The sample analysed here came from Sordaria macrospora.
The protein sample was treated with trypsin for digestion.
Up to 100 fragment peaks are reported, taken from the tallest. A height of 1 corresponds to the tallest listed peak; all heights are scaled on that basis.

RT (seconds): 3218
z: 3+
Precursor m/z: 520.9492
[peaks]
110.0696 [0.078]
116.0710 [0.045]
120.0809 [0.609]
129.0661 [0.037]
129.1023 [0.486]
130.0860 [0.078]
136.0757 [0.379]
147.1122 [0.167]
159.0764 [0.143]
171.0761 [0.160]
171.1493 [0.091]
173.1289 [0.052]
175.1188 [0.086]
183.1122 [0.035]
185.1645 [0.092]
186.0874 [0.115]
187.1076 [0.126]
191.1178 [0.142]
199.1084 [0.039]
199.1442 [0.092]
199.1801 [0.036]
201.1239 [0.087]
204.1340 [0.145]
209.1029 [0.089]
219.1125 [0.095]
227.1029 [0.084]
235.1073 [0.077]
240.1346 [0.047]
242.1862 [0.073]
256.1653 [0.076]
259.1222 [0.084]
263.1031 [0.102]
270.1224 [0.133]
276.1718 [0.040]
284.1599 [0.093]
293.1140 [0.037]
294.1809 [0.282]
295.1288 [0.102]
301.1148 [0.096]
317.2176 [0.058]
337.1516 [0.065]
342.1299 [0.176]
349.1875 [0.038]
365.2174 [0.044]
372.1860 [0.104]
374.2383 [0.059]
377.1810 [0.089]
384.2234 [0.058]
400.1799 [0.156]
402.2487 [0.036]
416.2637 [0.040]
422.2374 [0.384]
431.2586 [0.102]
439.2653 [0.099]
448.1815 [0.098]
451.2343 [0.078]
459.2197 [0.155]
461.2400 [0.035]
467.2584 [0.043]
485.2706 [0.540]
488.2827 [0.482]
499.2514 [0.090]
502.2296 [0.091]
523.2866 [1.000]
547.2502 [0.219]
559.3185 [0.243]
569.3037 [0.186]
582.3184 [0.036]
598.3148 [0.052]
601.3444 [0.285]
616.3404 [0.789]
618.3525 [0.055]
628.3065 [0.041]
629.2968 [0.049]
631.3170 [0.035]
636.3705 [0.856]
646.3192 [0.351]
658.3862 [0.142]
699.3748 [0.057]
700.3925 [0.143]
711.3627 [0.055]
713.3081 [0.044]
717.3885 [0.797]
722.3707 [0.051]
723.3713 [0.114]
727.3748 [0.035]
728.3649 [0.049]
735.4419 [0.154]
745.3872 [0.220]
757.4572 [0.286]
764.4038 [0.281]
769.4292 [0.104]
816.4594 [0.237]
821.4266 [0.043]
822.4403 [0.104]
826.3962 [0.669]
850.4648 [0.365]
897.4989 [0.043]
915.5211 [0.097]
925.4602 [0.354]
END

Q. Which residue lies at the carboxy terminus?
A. K (lysine).

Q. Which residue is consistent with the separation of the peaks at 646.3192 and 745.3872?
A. Taking the difference yields 99.0680, in agreement with valine (V), residue mass 99.0684.

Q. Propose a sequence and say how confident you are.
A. FDGQVVVVTGAGGGLGK
Chance of being right: 99%
Next best: none close

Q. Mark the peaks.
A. 147.11 [y(1)]; 204.13 [y(2)]; 317.22 [y(3)]; 374.24 [y(4)]; 431.26 [y(5)]; 488.28 [y(6)]; 559.32 [y(7)]; 616.34 [y(8)]; 717.39 [y(9)]; 816.46 [y(10)]; 915.52 [y(11)]; 263.10 [b(2)]; 448.18 [b(4)]; 547.25 [b(5)]; 646.32 [b(6)]; 745.39 [b(7)]; 129.10 [y(1)-H2O]; 130.09 [y(1)-NH3]; 187.11 [y(2)-NH3]; 699.37 [y(9)-H2O]; 628.31 [b(6)-H2O]; 629.30 [b(6)-NH3]; 727.37 [b(7)-H2O]; 728.36 [b(7)-NH3]; 235.11 [a(2)]; 186.09 [int. GAG]; 301.11 [int. DGQ]; 384.22 [int. GQVV]; 400.18 [int. DGQV]; 120.08 [imm F]

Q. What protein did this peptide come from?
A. Peroxisomal hydratase-dehydrogenase-epimerase (SMACR_09269, A0A8S8ZHD1), residues 7 to 23.

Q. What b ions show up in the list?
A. b2, b4, b5, b6 and b7.

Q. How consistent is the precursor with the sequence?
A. Expected m/z 520.9509; deviation -3.2 ppm.